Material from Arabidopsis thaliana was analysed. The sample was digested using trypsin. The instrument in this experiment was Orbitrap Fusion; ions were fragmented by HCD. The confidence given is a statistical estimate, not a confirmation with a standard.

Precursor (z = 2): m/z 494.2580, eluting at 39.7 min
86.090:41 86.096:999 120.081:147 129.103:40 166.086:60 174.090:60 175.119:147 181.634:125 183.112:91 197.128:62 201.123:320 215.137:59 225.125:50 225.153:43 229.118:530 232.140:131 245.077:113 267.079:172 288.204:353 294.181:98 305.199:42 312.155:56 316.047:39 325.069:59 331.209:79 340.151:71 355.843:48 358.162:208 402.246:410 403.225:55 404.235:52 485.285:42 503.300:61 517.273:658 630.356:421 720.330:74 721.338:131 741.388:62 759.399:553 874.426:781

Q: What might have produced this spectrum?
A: IDEIDAVGR (0.95)

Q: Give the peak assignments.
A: {"L/I immonium": 86.10, "y1": 175.12, "a2": 201.12, "b2": 229.12, "y2": 232.14, "int DE": 245.08, "y3": 331.21, "b3-H2O": 340.15, "b3": 358.16, "y4": 402.25, "y5": 517.27, "y6": 630.36, "y7-H2O": 741.39, "y7": 759.40, "y8": 874.43}

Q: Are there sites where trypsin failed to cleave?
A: None.

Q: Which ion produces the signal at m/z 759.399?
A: That peak, m/z 759.399, is y7: the last 7 residues (EIDAVGR), charge 1+.

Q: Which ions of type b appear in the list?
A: b2 and b3.